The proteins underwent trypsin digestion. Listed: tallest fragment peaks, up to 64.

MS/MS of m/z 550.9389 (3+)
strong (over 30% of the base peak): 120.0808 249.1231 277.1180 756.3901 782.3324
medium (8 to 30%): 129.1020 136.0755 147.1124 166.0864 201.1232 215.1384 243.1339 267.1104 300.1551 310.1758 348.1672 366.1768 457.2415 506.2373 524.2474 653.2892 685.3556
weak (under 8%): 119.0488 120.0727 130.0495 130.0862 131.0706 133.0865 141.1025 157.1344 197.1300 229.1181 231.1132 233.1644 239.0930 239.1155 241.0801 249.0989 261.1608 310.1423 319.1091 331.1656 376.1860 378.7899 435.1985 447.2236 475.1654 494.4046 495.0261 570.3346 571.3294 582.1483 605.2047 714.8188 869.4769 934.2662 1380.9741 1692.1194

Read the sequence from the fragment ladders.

The precursor ion (m/z 550.9389, charge 3+) has a neutral mass of 1649.795 Da.

y series (read from the C-terminus; start 19.018, water plus a proton):
y1 147.1124: +128.0946 = K
y2 310.1758: +163.0634 = Y
y3 457.2415: +147.0657 = F
y4 570.3346: +113.0931 = L/I
y5 685.3556: +115.0210 = D
y6 756.3901: +71.0345 = A
y7 869.4769: +113.0868 = L/I
Remaining mass between the last y ion and MH+: 781.33 = a gap, not read here

Reading the b ions from the N-terminus, with a proton (1.007) as the start:
b2 267.1104: +266.1031 = a mass that would fit E + H
b3 366.1768: +99.0664 = V
b5 524.2474: +158.0706 = a mass that would fit A + S, or G + T
b6 653.2892: +129.0418 = E
b7 782.3324: +129.0432 = E

The steps fix [gap 266.1031]V[gap 158.0706]EELADLFYK, where a mass stands for residues that they leave open. Mass does not tell L from I, so L stands for either.

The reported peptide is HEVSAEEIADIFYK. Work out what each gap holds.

HE weighs 266.102, for the gap of 266.1031.
SA weighs 158.069, for the gap of 158.0706.
The peptide's calculated mass is 1649.794 Da.

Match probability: 99%
Peak identities:
m/z 120.08: F immonium
m/z 756.39: y6
m/z 782.33: b7
m/z 267.11: b2
m/z 136.08: Y immonium
m/z 653.29: b6
m/z 310.18: y2
m/z 685.36: y5
m/z 147.11: y1
m/z 129.10: y1-H2O
m/z 524.25: b5
m/z 300.16: IAD internal
m/z 366.18: b3
m/z 457.24: y3
m/z 201.12: EV-CO internal
m/z 215.14: EI-CO internal
m/z 348.17: b3-H2O
m/z 243.13: EI internal
m/z 506.24: b5-H2O
m/z 570.33: y4
m/z 869.48: y7
m/z 249.10: b2-H2O
m/z 239.12: a2
m/z 447.22: ADIF internal
m/z 376.19: DIF internal
m/z 261.16: IF internal
m/z 130.09: y1-NH3
m/z 435.20: b4-H2O
m/z 233.16: IF-CO internal
m/z 229.12: EV internal